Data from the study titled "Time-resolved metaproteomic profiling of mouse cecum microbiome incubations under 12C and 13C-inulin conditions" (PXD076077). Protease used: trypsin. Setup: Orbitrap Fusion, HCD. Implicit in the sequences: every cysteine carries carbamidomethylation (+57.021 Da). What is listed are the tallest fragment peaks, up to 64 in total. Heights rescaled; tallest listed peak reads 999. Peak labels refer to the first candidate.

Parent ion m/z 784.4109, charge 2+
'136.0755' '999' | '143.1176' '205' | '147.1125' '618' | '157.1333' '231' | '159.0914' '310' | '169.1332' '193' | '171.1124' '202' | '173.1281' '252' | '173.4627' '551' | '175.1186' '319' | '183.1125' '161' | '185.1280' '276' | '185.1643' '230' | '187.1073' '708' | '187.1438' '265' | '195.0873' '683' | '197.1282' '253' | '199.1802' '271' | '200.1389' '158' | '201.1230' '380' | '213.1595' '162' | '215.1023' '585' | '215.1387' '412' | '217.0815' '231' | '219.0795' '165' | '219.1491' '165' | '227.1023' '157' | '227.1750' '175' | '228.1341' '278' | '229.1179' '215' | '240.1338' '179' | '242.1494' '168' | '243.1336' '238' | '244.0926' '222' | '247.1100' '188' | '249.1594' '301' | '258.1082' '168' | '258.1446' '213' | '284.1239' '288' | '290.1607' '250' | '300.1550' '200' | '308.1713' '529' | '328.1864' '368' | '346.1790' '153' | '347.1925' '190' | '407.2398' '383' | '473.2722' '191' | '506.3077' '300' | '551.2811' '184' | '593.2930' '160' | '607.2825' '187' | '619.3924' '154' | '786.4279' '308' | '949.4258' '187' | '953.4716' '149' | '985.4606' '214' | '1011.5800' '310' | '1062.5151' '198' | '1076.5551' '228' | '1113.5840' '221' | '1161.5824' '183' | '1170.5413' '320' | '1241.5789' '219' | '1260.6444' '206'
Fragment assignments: 147.11 [y1 +K], 347.19 [y3 +AE], 949.43 [y9], 1062.52 [y10 +L], 1161.58 [y11 +V], 1260.64 [y12 +V], 195.09 [b2 +HG], 308.17 [b3 +I], 407.24 [b4 +V], 506.31 [b5 +V], 619.39 [b6 +L], 258.14 [y2-H2O], 290.16 [b3-H2O], 258.11 [int(AEG)]
Candidate sequences:
1. HGIVVLAEGVMDAEK (0.99)
Calculated mass: 1566.8076 Da
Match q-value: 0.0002
Precursor neutral mass: 1566.807 Da
Likely co-fragmented peptide: DVLAGQSEFAFQEK, charge 2, m/z 784.88; its peaks: 215.10 [b2], 328.19 [b3], 551.28 [y4], 985.46 [y8], 1170.54 [y10], 1241.58 [y11]